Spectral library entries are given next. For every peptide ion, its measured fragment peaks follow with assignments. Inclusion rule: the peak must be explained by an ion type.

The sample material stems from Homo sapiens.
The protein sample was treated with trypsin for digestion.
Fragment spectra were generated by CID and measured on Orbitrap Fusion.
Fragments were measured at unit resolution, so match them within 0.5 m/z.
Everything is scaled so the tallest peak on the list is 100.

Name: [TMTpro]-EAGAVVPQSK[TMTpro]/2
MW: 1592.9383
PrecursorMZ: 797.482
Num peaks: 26
434.27 9 b_1
451.30 4 y_1
505.32 4 b_2
538.37 10 y_2
539.23 2 y_2 iso1
562.36 6 b_3
605.44 2 a_4
633.42 14 b_4
634.42 2 b_4 iso1
714.52 5 b_5-H2O
732.49 35 b_5
733.47 6 b_5 iso1
745.47 2 y_4-H2O
763.53 100 y_4
764.50 20 y_4 iso1
788.38 16 prec-H2O++
831.57 76 b_6
832.52 14 b_6 iso1
862.61 15 y_5
863.66 5 y_5 iso1
961.66 6 y_6
962.64 2 y_6 iso1
1056.71 3 b_8
1089.74 6 y_8
1160.73 6 y_9
1161.71 4 y_9 iso1
ID confidence: very strong

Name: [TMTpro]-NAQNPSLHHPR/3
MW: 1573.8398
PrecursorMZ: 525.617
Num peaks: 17
272.21 31 y_2
409.24 32 y_3
410.25 11 y_3 iso1
419.38 19 b_1
422.45 73 y_7++
479.25 26 y_8++
490.28 19 b_2
519.84 100 prec-H2O+++
546.31 29 y_4
583.93 50 b_8++
618.42 28 b_3
619.51 9 b_3 iso1
652.58 74 b_9++
659.45 19 y_5
732.45 41 b_4
733.48 20 b_4 iso1
843.54 33 y_7
ID confidence: very strong

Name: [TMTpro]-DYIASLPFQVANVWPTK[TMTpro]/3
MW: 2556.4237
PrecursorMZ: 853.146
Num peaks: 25
418.39 11 y_4++
451.39 7 y_1
552.36 3 y_2
631.41 3 y_3-H2O
649.46 77 y_3
650.45 20 y_3 iso1
696.33 6 b_3
720.13 19 b_10++
755.58 8 b_11++
767.35 7 b_4
796.18 6 y_11++
812.52 5 b_12++
818.53 4 y_4-NH3
835.52 57 y_4
862.22 100 b_13++
934.61 3 y_5
949.61 13 b_6-H2O
950.56 5 b_6-H2O iso1
955.19 61 b_14++
967.63 22 b_6
968.57 12 b_6 iso1
1003.67 4 b_15++
1048.65 3 y_6
1722.97 3 b_13
1723.96 3 b_13 iso1
ID confidence: very strong

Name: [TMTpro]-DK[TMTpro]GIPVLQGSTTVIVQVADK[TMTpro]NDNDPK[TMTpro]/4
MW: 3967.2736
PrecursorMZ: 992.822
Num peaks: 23
511.90 33 b_4++
548.31 68 y_2
549.31 14 y_2 iso1
609.92 29 b_6++
719.97 27 y_7++
730.65 22 b_8++
777.51 21 y_4
853.26 16 b_11++
862.65 23 y_10++
903.82 16 b_12++
943.93 34 b_13-H2O++
953.34 21 b_13++
976.16 24 y_12++
1009.86 48 b_14++
1022.64 26 b_4
1023.81 13 b_4 iso1
1032.81 28 y_13++
1123.44 21 b_16++
1141.27 100 b_24+++
1172.86 27 b_17++
1255.35 18 y_18++
1266.00 28 b_19++
1474.05 29 y_22++
ID confidence: very strong

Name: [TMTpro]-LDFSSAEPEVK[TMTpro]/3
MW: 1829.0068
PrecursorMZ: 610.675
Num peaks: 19
388.81 100 y_4++
418.78 3 b_5-H2O++
451.29 35 y_1
452.32 8 y_1 iso1
454.32 10 b_6-H2O++
463.45 11 b_6++
518.83 3 b_7-H2O++
527.92 31 b_7++
550.41 10 y_2
551.34 3 y_2 iso1
679.49 2 y_3
690.56 41 b_10++
767.49 3 b_4
776.55 25 y_4
777.48 9 y_4 iso1
854.44 2 b_5
925.57 3 b_6
1054.56 43 b_7
1055.58 17 b_7 iso1
ID confidence: very strong